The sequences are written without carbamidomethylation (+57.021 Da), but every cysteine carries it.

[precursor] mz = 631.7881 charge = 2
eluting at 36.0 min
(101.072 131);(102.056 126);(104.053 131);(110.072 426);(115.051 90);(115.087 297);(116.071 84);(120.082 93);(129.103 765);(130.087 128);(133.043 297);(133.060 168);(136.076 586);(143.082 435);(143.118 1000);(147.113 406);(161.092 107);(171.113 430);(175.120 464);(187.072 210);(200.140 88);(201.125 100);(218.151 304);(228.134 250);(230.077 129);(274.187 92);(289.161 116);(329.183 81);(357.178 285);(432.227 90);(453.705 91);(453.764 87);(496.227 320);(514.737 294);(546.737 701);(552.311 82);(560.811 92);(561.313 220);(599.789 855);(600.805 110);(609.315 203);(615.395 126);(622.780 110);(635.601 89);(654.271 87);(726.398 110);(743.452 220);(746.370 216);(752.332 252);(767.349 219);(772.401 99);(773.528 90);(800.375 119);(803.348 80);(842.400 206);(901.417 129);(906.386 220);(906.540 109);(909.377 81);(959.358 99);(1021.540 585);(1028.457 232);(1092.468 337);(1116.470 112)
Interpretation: GLGECHLM[+15.9949]MAK
How sure: possible, 55%
Other candidates: GLGECHLMM[+15.9949]AK (possible, 45%)
Too few site-determining ions to place the modification firmly.
Protein: Superkiller complex protein 3 (SKIC3, Q6PGP7)
Residues: 671-681
Neutral mass: 1261.562 Da
Fragment annotation under the best match: 102.056 (immonium E); 104.053 (immonium M); 110.072 (immonium H); 129.103 (y1-18); 130.087 (y1-17); 133.043 (immonium C(cam)); 143.118 (a2); 147.113 (y1); 171.113 (b2); 187.072 (int(GE)); 200.140 (a3); 201.125 (y2-17); 218.151 (y2); 228.134 (b3); 329.183 (a4); 357.178 (b4); 432.227 (y4-64); 453.705 (y7^2+); 496.227 (y4); 514.737 (y9-64^2+); 546.737 (y9^2+); 599.789 (precursor-64^2+); 609.315 (y5); 622.780 (precursor-18^2+); 654.271 (b6); 746.370 (y6); 767.349 (b7); 842.400 (y7-64); 1092.468 (y9); 1116.470 (b10)

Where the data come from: The sample was prepared from Homo sapiens. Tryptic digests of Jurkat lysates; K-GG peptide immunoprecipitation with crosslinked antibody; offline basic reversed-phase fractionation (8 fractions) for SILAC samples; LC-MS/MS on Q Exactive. Sample conditions: extract: K-GG peptide immunoprecipitation; treatment: none. Proteins were subjected to digestion with trypsin. Frag. method: HCD.